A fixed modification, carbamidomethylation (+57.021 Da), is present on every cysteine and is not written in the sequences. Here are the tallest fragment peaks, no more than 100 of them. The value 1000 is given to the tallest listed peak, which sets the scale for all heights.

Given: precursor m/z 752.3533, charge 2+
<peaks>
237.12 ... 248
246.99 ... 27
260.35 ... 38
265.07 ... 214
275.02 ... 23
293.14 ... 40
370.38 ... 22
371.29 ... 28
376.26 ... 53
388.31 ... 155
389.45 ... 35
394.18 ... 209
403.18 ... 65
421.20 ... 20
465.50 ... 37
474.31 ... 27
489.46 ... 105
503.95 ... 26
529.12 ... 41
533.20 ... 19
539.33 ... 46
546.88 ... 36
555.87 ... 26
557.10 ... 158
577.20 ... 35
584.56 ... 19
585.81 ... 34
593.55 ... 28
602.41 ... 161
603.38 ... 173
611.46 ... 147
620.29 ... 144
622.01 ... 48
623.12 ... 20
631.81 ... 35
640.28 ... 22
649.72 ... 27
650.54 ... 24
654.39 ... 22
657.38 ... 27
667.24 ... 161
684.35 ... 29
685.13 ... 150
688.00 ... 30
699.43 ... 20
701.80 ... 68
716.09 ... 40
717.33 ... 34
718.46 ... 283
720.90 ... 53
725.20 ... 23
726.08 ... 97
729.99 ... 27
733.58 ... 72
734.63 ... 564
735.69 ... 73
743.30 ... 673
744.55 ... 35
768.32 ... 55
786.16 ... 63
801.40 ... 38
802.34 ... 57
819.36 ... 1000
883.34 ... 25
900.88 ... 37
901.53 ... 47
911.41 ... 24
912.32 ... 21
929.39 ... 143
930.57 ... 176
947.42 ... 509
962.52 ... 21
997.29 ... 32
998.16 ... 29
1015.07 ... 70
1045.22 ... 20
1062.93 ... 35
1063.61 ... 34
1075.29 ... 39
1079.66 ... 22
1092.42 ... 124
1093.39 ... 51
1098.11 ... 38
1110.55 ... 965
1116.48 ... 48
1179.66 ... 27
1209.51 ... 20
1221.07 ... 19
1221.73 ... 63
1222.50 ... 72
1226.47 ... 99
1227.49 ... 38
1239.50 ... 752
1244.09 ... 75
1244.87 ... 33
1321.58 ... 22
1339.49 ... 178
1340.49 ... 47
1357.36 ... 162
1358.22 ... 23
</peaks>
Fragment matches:
237.12: a2+
246.99: b2-H2O+
260.35: y2+
265.07: b2+
388.31: y3+
389.45: y3+ M+1
394.18: b3+
489.46: y4+
529.12: a4+
557.10: b4+
603.38: y5+
611.46: y10-H2O++
620.29: y10++
657.38: a5+
667.24: b5-H2O+
685.13: b5+
718.46: y6+
743.30: prec-H2O++
768.32: b6-H2O+
786.16: b6+
801.40: y7-H2O+
802.34: y7-NH3+
819.36: y7+
883.34: b7-H2O+
929.39: y8-H2O+
947.42: y8+
997.29: b8-H2O+
1092.42: y9-H2O+
1110.55: y9+
1116.48: b9+
1222.50: y10-NH3+
1226.47: b10-H2O+
1239.50: y10+
1339.49: b11-H2O+
1357.36: b11+
1358.22: b11+ M+1
Putative IDs:
1) TYEYQTDNTQLK (0.99)
Molecular formula: C65H98N16O25
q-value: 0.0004
Organism: Anaerotignum neopropionicum
Order taken from the database: T1-Y2

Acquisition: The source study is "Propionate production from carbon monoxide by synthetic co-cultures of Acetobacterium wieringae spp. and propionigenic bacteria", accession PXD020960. Organisms in this study: Acetobacterium wieringae and Anaerotignum neopropionicum DSM 3847. Conditions of this sample: strain: Acetobacterium wieringae strain JM + Anaerotignum neopropionicum DSM 3847; material: cell pellet; treatment: carbon monoxide with 20 mM acetate; medium: basal medium with 1 mM formate, 0.1 g/L yeast extract, 20 mM acetate, CO/N2/CO2 (50:30:20) headspace; time: day 15; extract: SDS lysate, in-gel trypsin digest; fraction: gel slice 2. The proteins were cleaved with trypsin. Precursors were fragmented using CID; instrument: LTQ Orbitrap. Expect fragment mass errors of up to 0.5 m/z.